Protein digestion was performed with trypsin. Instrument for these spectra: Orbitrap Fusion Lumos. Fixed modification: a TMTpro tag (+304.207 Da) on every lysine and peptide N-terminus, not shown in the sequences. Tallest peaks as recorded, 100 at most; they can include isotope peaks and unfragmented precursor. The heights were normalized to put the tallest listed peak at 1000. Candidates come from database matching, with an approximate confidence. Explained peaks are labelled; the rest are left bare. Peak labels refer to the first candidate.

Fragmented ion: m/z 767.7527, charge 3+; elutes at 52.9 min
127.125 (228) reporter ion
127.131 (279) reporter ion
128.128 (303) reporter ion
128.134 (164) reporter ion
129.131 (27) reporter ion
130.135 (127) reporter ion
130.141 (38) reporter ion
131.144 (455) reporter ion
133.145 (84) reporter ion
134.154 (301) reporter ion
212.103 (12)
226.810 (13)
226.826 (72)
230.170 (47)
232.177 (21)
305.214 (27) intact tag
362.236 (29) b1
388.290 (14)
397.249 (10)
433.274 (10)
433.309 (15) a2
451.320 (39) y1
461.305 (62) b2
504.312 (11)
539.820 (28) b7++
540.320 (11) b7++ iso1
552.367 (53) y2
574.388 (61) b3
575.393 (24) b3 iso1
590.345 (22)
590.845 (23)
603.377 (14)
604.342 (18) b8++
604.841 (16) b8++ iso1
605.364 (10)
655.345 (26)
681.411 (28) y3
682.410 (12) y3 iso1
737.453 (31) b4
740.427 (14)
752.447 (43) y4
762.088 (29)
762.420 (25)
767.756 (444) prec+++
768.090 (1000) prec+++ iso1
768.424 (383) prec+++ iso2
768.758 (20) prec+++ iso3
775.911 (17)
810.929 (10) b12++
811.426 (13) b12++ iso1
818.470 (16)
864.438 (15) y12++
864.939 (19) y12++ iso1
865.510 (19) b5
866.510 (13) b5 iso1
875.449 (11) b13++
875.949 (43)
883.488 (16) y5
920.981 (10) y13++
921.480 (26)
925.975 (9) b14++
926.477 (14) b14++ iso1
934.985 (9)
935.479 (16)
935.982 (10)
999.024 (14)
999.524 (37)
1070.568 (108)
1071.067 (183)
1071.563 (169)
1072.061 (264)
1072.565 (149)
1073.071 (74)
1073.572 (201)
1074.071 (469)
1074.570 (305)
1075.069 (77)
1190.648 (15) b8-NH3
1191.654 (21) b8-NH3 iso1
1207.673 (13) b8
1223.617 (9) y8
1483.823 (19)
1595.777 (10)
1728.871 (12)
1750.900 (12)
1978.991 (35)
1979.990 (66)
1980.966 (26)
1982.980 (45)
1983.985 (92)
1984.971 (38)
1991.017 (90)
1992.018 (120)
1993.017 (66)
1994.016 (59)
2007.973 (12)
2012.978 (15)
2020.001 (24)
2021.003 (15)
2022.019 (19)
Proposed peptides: {"GVIYQGREPNMAETK": "99%"}
Calculated monoisotopic mass: 2300.2444 Da; Precursor error: -3.5 ppm; Share of listed intensity explained: 58%; Bonds covered: 12 of 14; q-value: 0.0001; Order not shown by the fragments: G6-R7, P9-N10